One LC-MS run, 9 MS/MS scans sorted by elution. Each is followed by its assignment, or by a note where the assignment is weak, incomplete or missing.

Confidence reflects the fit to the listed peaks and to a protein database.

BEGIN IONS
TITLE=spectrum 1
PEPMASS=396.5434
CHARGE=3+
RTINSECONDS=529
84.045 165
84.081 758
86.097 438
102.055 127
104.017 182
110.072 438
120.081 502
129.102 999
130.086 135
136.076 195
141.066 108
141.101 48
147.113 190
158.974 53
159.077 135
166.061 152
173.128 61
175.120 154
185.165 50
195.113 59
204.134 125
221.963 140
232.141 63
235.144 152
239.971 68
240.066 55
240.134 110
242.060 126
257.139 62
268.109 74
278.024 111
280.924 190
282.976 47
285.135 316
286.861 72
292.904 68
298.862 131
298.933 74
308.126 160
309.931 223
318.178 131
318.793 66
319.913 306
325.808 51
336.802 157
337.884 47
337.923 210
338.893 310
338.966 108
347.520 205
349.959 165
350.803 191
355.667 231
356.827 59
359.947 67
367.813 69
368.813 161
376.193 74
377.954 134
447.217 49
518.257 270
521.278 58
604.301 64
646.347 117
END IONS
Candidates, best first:
* FHGTVKAENGK | 99%
Modifications: none; Elemental formula: C52H82N16O16; Error: -0.9 ppm; Measured neutral mass: 1186.608 Da; Residues the ladder does not order: G3-V5
Matched peaks: 147.11 (y1+), 204.13 (y2+), 318.18 (y3+), 447.22 (y4+), 518.26 (y5+), 646.35 (y6+), 347.52 (y10+++), 285.14 (b2+), 129.10 (y1-H2O+), 130.09 (y1-NH3+), 257.14 (a2+), 84.05 (imm. E-H2O), 84.08 (imm. K-NH3), 102.06 (imm. E), 110.07 (imm. H), 120.08 (imm. F)

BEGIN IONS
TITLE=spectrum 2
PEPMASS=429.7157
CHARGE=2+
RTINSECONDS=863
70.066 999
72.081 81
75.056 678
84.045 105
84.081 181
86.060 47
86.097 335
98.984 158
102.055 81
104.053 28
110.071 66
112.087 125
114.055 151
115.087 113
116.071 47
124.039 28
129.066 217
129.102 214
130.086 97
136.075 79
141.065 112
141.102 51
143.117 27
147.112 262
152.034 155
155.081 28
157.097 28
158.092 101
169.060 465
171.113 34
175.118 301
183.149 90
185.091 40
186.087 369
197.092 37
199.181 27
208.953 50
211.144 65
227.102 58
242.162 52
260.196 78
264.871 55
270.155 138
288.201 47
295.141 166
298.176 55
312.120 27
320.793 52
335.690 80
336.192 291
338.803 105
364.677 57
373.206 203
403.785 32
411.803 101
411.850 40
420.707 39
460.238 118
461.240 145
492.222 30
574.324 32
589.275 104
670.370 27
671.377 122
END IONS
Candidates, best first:
* [Acetyl]-ARPGMER | 98%
Modifications: acetylation on the N-terminus; Elemental formula: C34H59N13O11S; Error: -1.1 ppm; Measured neutral mass: 857.417 Da; Residues the ladder does not order: G4-E6
Matched peaks: 175.12 (y1+), 492.22 (y4+), 589.28 (y5+), 295.14 (y5++), 114.06 (b1+), 270.16 (b2+), 158.09 (y1-NH3+), 364.68 (y6-NH3++), 86.06 (a1+), 242.16 (a2+), 420.71 (prec-H2O++), 70.07 (imm. P), 84.05 (imm. E-H2O), 102.06 (imm. E), 104.05 (imm. M), 112.09 (imm. R-NH3)

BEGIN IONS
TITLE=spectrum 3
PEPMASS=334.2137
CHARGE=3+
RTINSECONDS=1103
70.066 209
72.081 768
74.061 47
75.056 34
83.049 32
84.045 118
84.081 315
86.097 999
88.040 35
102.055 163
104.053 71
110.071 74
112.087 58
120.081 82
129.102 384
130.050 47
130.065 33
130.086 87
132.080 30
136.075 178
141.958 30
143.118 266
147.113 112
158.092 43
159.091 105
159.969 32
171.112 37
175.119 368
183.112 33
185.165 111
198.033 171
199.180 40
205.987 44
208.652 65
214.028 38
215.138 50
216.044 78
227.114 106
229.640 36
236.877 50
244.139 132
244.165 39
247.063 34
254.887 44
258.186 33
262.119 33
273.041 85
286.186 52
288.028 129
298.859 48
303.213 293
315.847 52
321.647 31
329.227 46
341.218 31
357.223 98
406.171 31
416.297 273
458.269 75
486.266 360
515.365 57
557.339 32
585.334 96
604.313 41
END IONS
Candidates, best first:
* SRIEVLKR | 99%
Modifications: none; Elemental formula: C43H81N15O12; Error: +0.4 ppm; Measured neutral mass: 999.619 Da; Residues the ladder does not order: S1-R2
Matched peaks: 175.12 (y1+), 303.21 (y2+), 416.30 (y3+), 208.65 (y3++), 515.37 (y4+), 258.19 (y4++), 244.14 (b2+), 357.22 (b3+), 486.27 (b4+), 585.33 (b5+), 158.09 (y1-NH3+), 286.19 (y2-NH3+), 227.11 (b2-NH3+), 329.23 (a3+), 458.27 (a4+), 557.34 (a5+), 72.08 (imm. V), 84.05 (imm. E-H2O), 84.08 (imm. K-NH3), 86.10 (imm. L/I), 102.06 (imm. E), 112.09 (imm. R-NH3)

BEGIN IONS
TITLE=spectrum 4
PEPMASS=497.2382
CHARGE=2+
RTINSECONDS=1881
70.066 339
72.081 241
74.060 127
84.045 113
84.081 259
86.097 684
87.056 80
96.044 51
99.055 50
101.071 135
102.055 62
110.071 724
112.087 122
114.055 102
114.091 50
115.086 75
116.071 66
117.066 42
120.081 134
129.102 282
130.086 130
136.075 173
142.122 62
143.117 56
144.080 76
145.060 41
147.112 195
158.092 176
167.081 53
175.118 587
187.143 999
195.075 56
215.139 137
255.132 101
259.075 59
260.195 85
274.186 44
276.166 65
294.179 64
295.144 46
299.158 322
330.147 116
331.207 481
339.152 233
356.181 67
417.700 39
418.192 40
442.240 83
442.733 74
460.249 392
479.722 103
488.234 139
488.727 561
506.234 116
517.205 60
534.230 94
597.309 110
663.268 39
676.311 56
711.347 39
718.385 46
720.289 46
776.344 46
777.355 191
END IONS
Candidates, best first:
* EKTEM[Oxidation]SPR | 40%
Measured neutral mass: 992.462 Da
Matched peaks: 175.12 (y1+), 506.23 (y4+), 488.23 (b4+), 158.09 (y1-NH3+), 442.24 (y4-CH4SO+), 102.06 (a1+), 488.73 (prec-NH3++), 70.07 (imm. P), 74.06 (imm. T), 84.05 (imm. E-H2O), 84.08 (imm. K-NH3), 112.09 (imm. R-NH3)

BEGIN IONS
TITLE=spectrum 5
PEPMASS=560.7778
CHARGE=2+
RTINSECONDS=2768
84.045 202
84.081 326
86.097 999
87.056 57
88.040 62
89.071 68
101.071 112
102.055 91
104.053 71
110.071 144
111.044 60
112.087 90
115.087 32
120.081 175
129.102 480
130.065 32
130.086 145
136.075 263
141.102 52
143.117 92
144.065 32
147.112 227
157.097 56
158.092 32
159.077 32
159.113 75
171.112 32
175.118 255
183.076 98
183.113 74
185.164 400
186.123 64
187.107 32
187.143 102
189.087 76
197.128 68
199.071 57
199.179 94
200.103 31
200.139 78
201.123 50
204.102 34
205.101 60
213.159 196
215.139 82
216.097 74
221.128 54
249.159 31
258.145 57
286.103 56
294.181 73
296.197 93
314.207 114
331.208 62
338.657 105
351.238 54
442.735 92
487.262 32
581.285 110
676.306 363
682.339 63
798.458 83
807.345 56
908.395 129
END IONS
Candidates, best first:
* VLTMPETC[Propionamide]R | 95%
Modifications: propionamide on C8; Elemental formula: C46H81N13O15S2; Error: -0.5 ppm; Measured neutral mass: 1119.541 Da; Residues the ladder does not order: V1-L2, P5-C8
Matched peaks: 175.12 (y1+), 676.31 (y5+), 338.66 (y5++), 807.35 (y6+), 908.40 (y7+), 213.16 (b2+), 314.21 (b3+), 158.09 (y1-NH3+), 296.20 (b3-H2O+), 185.16 (a2+), 84.05 (imm. E-H2O), 86.10 (imm. L/I), 102.06 (imm. E), 104.05 (imm. M), 112.09 (imm. R-NH3)

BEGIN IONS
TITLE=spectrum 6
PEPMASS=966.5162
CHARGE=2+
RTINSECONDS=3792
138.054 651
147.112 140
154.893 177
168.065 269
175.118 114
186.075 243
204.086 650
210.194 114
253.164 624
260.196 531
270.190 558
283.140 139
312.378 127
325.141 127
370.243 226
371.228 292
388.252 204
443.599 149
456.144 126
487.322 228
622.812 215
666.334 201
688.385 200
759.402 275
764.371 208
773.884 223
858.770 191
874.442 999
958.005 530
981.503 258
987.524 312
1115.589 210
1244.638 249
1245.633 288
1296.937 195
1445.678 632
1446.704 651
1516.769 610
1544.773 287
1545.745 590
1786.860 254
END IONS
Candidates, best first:
* LRPQTYDLQESNVQLK | 99%
Modifications: none; Elemental formula: C84H138N24O28; Error: +3.4 ppm; Measured neutral mass: 1931.018 Da; Residues the ladder does not order: L1-R2, P3-Y6
Matched peaks: 147.11 (y1+), 260.20 (y2+), 388.25 (y3+), 487.32 (y4+), 270.19 (b2+), 759.40 (b6+), 874.44 (b7+), 987.52 (b8+), 1115.59 (b9+), 1244.64 (b10+), 622.81 (b10++), 666.33 (b11++), 1445.68 (b12+), 1544.77 (b13+), 370.24 (y3-H2O+), 371.23 (y3-NH3+), 253.16 (b2-NH3+), 764.37 (b13-NH3++), 1516.77 (a13+), 958.01 (prec-NH3++), 1245.63 (b10+ M+1)

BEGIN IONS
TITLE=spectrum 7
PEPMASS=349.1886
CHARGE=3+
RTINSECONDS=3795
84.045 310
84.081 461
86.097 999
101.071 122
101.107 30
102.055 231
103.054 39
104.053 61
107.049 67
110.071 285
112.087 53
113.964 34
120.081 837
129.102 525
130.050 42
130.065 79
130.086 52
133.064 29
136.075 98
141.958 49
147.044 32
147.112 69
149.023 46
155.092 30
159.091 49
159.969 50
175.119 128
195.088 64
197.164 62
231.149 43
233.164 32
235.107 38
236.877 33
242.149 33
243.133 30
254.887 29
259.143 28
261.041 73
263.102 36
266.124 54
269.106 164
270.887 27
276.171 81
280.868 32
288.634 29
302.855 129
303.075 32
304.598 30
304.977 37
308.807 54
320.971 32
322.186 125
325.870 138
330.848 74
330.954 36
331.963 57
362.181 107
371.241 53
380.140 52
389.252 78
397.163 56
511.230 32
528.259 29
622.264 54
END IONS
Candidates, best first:
* KFLEMHQL | 90%
Modifications: none; Elemental formula: C48H76N12O12S; Error: +1.3 ppm; Measured neutral mass: 1044.544 Da; Residues the ladder does not order: K1-F2, M5-L8
Matched peaks: 528.26 (y4+), 276.17 (b2+), 389.25 (b3+), 242.15 (y2-H2O+), 243.13 (y2-NH3+), 511.23 (y4-NH3+), 259.14 (b2-NH3+), 371.24 (b3-H2O+), 101.11 (a1+), 397.16 (int MHQ), 84.05 (imm. E-H2O), 84.08 (imm. K-NH3), 86.10 (imm. L/I), 101.07 (imm. Q), 102.06 (imm. E), 104.05 (imm. M), 110.07 (imm. H), 120.08 (imm. F)

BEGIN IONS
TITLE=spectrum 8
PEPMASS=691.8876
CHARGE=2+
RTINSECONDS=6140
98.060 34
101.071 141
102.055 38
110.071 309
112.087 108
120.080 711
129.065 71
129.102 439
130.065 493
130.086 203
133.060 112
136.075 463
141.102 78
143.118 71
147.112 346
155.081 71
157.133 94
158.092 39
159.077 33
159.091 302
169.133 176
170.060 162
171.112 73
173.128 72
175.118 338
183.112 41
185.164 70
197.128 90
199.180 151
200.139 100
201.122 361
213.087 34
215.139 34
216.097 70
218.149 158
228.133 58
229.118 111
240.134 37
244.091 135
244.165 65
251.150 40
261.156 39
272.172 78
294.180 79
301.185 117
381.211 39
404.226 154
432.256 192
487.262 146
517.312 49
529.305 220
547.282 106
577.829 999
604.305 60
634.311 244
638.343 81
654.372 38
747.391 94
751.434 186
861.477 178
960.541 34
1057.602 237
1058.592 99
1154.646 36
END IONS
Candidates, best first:
* DLPPVSGSIIWAK | 99%
Modifications: none; Elemental formula: C65H103N15O18; Error: +0.1 ppm; Measured neutral mass: 1381.761 Da; Residues the ladder does not order: D1-L2, S6-I9
Matched peaks: 147.11 (y1+), 218.15 (y2+), 404.23 (y3+), 517.31 (y4+), 861.48 (y8+), 960.54 (y9+), 1057.60 (y10+), 529.31 (y10++), 1154.65 (y11+), 577.83 (y11++), 229.12 (b2+), 129.10 (y1-H2O+), 130.09 (y1-NH3+), 200.14 (y2-H2O+), 201.12 (a2+), 294.18 (int PPV), 381.21 (int PPVS), 159.09 (imm. W)

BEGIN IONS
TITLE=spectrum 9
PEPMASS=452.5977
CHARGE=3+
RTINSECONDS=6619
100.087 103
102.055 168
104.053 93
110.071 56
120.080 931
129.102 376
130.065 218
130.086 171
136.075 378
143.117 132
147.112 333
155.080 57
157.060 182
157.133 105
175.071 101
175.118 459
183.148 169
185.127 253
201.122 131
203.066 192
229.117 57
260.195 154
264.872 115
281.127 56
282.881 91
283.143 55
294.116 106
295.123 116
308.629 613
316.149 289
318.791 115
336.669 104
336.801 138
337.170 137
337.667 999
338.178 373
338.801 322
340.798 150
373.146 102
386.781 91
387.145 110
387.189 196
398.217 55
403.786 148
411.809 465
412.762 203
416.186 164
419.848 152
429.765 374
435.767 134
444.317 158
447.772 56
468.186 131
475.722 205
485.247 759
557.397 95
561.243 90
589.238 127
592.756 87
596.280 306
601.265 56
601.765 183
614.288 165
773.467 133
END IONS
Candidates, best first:
* SDLAVPSELALLK | 90%
Modifications: none; Elemental formula: C61H106N14O20; Error: +0.4 ppm; Measured neutral mass: 1354.771 Da; Residues the ladder does not order: S1-D2, S7-E8, A10-L11
Matched peaks: 147.11 (y1+), 260.20 (y2+), 444.32 (y4+), 557.40 (y5+), 773.47 (y7+), 435.77 (y8++), 203.07 (b2+), 316.15 (b3+), 387.19 (b4+), 129.10 (y1-H2O+), 130.09 (y1-NH3+), 175.07 (a2+), 102.06 (imm. E)

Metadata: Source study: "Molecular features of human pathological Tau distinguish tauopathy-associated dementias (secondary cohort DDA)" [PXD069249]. The origin of the sample is Homo sapiens. Digestion: trypsin. Note that the data were acquired on Q Exactive HF with HCD fragmentation.